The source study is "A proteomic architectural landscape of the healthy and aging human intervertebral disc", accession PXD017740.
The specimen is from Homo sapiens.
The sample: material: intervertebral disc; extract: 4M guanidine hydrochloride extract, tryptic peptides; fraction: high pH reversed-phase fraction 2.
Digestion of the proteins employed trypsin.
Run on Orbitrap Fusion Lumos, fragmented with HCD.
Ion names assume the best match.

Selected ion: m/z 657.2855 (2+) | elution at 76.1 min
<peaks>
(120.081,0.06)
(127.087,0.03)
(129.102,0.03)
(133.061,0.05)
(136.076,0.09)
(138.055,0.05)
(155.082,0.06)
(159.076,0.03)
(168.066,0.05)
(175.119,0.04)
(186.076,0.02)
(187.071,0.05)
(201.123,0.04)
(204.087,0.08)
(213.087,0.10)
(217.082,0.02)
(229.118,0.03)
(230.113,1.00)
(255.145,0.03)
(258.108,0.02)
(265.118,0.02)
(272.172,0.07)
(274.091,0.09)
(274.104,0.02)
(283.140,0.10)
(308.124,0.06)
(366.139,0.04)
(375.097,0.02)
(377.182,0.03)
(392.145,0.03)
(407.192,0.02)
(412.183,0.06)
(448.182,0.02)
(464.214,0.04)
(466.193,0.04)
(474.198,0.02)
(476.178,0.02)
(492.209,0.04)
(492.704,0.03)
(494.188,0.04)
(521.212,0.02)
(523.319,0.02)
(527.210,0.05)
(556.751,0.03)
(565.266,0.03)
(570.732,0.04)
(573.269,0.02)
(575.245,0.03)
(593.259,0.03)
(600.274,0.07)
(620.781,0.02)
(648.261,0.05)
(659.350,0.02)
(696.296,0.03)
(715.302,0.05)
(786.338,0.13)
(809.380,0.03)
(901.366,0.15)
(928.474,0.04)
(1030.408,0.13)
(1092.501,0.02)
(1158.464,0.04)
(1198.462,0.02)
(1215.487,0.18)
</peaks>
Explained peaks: y1+ +N = 133.061, y2+ +P = 230.113, y3+ +F = 377.182, b2+ +GE = 187.071, b3+ +S = 274.104, b5+ +GY = 494.188, b6+ +V = 593.259, y2-NH3+ = 213.087, b5-H2O+ = 476.178, b6-H2O+ = 575.245, a2+ = 159.076, a5+ = 466.193, int. SGY = 308.124, int. SGYV = 407.192, imm F = 120.081, imm Y = 136.076
Candidate peptides:
1) GESGYVASEGFPN: 99%
Intensity explained: 42%
Bonds covered: 7 of 12
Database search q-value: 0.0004
Species: Homo sapiens
Precursor neutral mass: 1312.556 Da
Cleavage: one end was not made by the enzyme